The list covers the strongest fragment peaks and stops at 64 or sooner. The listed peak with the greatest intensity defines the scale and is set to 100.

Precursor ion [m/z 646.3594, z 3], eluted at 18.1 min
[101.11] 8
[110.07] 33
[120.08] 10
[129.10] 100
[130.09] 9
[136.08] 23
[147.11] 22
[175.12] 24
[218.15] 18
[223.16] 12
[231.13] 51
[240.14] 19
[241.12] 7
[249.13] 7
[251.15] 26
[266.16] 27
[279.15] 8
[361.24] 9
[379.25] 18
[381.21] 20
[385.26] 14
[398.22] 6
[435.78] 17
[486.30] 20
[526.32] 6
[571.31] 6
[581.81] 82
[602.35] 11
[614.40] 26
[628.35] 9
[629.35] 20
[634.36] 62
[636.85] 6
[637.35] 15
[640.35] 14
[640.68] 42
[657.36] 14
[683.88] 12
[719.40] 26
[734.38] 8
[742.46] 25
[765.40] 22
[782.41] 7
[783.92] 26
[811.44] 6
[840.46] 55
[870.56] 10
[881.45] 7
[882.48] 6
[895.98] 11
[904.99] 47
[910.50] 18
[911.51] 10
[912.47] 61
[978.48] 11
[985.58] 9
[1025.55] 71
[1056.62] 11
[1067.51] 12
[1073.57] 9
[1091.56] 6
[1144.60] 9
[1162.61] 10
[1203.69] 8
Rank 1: KELEAYFADKQKTPIR - very high, 99%
PTMs: none
Elemental formula: C88H141N23O26
Monoisotopic mass: 1936.0418 Da
Error: +7.5 ppm
Share of listed intensity explained: 38%
Cleavages seen: 14 of 15
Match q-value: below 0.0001
Observed mass: 1936.056 Da
Residues the ladder does not order: P14-I15
Explained peaks: 175.12 = y1; 385.26 = y3; 486.30 = y4; 614.40 = y5; 742.46 = y6; 870.56 = y7; 435.78 = y7 2+; 985.58 = y8; 1056.62 = y9; 1203.69 = y10; 602.35 = y10 2+; 683.88 = y11 2+; 719.40 = y12 2+; 783.92 = y13 2+; 840.46 = y14 2+; 904.99 = y15 2+; 571.31 = b5; 734.38 = b6; 881.45 = b7; 1067.51 = b9; 895.98 = y15-H2O 2+; 240.14 = b2-H2O; 241.12 = b2-NH3; 101.11 = a1; 640.35 = precursor-H2O 3+; 640.68 = precursor-NH3 3+; 120.08 = Imm-F; 136.08 = Imm-Y
Probable co-eluting peptide: KHLFMPGVYAK (2+, m/z 645.86): 147.11 = y1; 218.15 = y2; 266.16 = b2; 379.25 = b3; 381.21 = y3; 526.32 = b4; 634.36 = y6; 657.36 = b5; 765.40 = y7; 811.44 = b7; 910.50 = b8; 912.47 = y8; 1025.55 = y9; 1073.57 = b9; 1144.60 = b10; 1162.61 = y10

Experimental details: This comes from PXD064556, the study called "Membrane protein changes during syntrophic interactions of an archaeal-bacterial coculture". Species in the dataset: Nitratidesulfovibrio vulgaris str. Hildenborough and Methanococcus maripaludis S2. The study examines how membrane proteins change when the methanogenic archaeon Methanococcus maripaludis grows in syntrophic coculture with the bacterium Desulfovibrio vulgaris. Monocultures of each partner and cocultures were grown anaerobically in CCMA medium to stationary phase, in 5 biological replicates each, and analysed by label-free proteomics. Conditions of this sample: material: whole cells; medium: CCMA medium, anaerobic, 37 °C; time: stationary phase. The digestion used trypsin. Fragmentation: HCD; instrument: Orbitrap Exploris 480.